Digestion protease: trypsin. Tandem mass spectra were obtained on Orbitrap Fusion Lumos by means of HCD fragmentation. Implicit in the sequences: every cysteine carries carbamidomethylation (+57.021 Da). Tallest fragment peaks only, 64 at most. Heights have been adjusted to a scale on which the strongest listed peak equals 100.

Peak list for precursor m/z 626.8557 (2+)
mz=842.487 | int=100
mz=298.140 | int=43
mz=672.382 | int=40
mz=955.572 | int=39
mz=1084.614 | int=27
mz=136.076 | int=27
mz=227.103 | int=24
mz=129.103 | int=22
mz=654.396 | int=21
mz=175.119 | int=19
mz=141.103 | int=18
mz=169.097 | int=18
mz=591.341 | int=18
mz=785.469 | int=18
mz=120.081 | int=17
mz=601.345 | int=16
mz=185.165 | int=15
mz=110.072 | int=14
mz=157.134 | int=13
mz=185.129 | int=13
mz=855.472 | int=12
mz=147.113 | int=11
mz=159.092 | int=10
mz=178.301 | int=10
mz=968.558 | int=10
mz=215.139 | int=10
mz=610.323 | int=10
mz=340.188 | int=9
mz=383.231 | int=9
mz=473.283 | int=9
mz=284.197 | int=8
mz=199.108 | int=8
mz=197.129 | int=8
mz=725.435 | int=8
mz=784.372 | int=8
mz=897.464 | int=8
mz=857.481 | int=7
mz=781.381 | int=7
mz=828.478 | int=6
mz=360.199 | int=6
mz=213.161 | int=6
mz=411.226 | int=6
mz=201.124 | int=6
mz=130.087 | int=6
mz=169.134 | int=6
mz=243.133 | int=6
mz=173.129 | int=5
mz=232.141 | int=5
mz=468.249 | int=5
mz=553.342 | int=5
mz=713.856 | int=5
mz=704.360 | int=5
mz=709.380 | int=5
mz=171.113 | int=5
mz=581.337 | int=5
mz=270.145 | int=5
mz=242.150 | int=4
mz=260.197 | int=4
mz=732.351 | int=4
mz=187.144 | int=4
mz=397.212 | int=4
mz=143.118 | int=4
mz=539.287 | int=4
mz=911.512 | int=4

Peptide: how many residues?
Residues: 12.

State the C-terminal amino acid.
Arginine, R.

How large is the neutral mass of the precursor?
A neutral mass of 1251.697 Da follows from (m/z − 1.00728) × 2.

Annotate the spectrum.
175.119 [y(1)], 232.141 [y(2)], 360.199 [y(3)], 473.283 [y(4)], 601.345 [y(5)], 672.382 [y(6)], 785.469 [y(7)], 842.487 [y(8)], 955.572 [y(9)], 1084.614 [y(10)], 591.341 [y(11)²⁺], 169.097 [b(2)], 298.140 [b(3)], 411.226 [b(4)], 468.249 [b(5)], 581.337 [b(6)], 141.103 [a(2)], 270.145 [a(3)], 383.231 [a(4)], 143.118 [int. IG-CO], 157.134 [int. LA-CO], 171.113 [int. IG], 185.129 [int. LA], 199.108 [int. PE-CO], 215.139 [int. EI-CO], 227.103 [int. PE], 242.150 [int. QL], 243.133 [int. EI], 284.197 [int. IGL], 340.188 [int. PEI], 397.212 [int. PEIG]

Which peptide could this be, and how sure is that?
* APEIGLAQLQGR [almost certain, 99%]